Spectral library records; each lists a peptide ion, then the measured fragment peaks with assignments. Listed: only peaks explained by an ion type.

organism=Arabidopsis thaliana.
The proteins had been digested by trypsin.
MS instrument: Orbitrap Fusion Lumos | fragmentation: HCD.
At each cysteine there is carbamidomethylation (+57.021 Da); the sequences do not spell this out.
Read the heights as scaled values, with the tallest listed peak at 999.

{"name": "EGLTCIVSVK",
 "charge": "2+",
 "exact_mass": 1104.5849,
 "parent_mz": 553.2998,
 "peaks": [[129.102,605,"y1-H2O+"],[130.086,243,"y1-NH3+"],[133.043,105,"imm(C(cam))"],[147.112,544,"y1+"],[159.077,83,"a2+"],[169.061,260,"b2-H2O+"],[187.071,458,"b2+"],[187.107,121,"int(VS)"],[187.144,148,"int(LT-CO)"],[215.138,144,"int(LT)"],[246.127,131,"int(CI-CO)"],[246.181,228,"y2+"],[262.085,161,"int(TC)"],[274.120,90,"int(CI)"],[282.145,187,"b3-H2O+"],[300.156,93,"b3+"],[333.213,845,"y3+"],[353.199,98,"y6++"],[375.169,159,"int(LTC)"],[383.192,378,"b4-H2O+"],[403.727,106,"y7++"],[432.281,618,"y4+"],[545.366,611,"y5+"],[705.395,999,"y6+"],[806.443,940,"y7+"]]}
ID confidence: very high, 99%

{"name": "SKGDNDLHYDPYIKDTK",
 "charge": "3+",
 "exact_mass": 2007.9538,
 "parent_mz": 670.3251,
 "peaks": [[110.071,181,"imm(H)"],[116.071,39,"y2-NH3++"],[129.102,999,"y1-H2O+"],[136.075,116,"imm(Y)"],[147.113,99,"y1+"],[199.106,71,"b2-NH3+"],[216.135,149,"b2+"],[230.149,64,"y2-H2O+"],[248.160,264,"y2+"],[363.187,98,"y3+"],[402.125,67,"int(GDND)"],[416.155,87,"int(HYD)"],[434.199,83,"b8++"],[491.284,129,"y4+"],[573.245,114,"b10++"],[604.367,103,"y5+"],[617.243,90,"b6+"],[640.317,117,"y10++"],[864.481,383,"y7+"],[897.416,182,"y15++"]]}
ID confidence: very high, 99%

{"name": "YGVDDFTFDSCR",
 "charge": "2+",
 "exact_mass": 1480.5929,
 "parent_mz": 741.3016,
 "peaks": [[120.081,272,"imm(F)"],[136.076,999,"imm(Y)"],[175.120,240,"y1+"],[221.092,497,"b2+"],[330.130,109,"int(VDD)"],[405.155,95,"y3-NH3+"],[422.184,488,"y3+"],[435.187,111,"b4+"],[537.209,190,"y4+"],[684.280,350,"y5+"],[785.328,571,"y6+"],[932.399,439,"y7+"],[1047.428,254,"y8+"],[1162.454,392,"y9+"],[1318.535,133,"y11+"]]}
ID confidence: very high, 99%

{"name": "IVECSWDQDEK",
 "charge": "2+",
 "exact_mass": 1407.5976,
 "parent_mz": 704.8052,
 "peaks": [[129.102,181,"y1-H2O+"],[133.043,216,"imm(C(cam))"],[147.113,110,"y1+"],[159.091,86,"imm(W)"],[185.164,999,"a2+"],[213.159,513,"b2+"],[229.118,76,"int(VE)"],[244.091,93,"int(DQ)"],[248.068,106,"int(CS)"],[258.145,113,"y2-H2O+"],[276.157,152,"y2+"],[389.149,119,"int(VEC)"],[391.183,166,"y3+"],[502.215,214,"y4-NH3+"],[519.240,239,"y4+"],[634.269,386,"y5+"],[820.350,238,"y6+"],[907.378,370,"y7+"],[1050.376,92,"y8-NH3+"],[1067.406,329,"y8+"],[1178.430,105,"y9-H2O+"],[1196.452,489,"y9+"],[1295.528,161,"y10+"]]}
ID confidence: very high, 99%